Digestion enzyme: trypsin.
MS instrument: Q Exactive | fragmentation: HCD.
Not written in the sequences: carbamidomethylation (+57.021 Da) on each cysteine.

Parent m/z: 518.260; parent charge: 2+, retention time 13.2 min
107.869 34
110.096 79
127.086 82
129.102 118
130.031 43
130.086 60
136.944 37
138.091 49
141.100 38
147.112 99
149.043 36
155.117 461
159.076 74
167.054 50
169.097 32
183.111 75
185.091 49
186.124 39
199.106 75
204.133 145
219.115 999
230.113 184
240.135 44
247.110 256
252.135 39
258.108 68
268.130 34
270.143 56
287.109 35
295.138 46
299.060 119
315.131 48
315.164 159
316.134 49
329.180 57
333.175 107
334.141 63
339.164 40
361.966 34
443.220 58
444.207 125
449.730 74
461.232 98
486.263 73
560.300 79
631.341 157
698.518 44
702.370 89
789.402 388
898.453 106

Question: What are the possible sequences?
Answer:
* M[Oxidation]VSAAVQEGK (almost certain, 99%)

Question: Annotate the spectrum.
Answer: 219.115 is a2 | 789.402 is y8 | 247.110 is b2 | 230.113 is int. SAA | 315.164 is y3-18 | 631.341 is y6 | 204.133 is y2 | 444.207 is y4-17 | 129.102 is y1-18 | 333.175 is y3 | 147.112 is y1 | 461.232 is y4 | 702.370 is y7 | 560.300 is y5 | 183.111 is b2-64 | 159.076 is int. SA | 258.108 is int. QE | 334.141 is b3 | 130.086 is y1-17 | 443.220 is y4-18 | 329.180 is int. VSAA | 270.143 is b3-64 | 316.134 is b3-18 | 186.124 is y2-18

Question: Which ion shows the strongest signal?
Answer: That peak, m/z 219.115, is a2: the first 2 residues (MV), charge 1+, minus CO.

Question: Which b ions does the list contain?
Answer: b2 and b3.

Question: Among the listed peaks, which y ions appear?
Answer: y1, y2, y3, y4, y5, y6, y7 and y8.

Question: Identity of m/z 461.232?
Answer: Ion y4 is the peak at m/z 461.232: the last 4 residues (QEGK), charge 1+.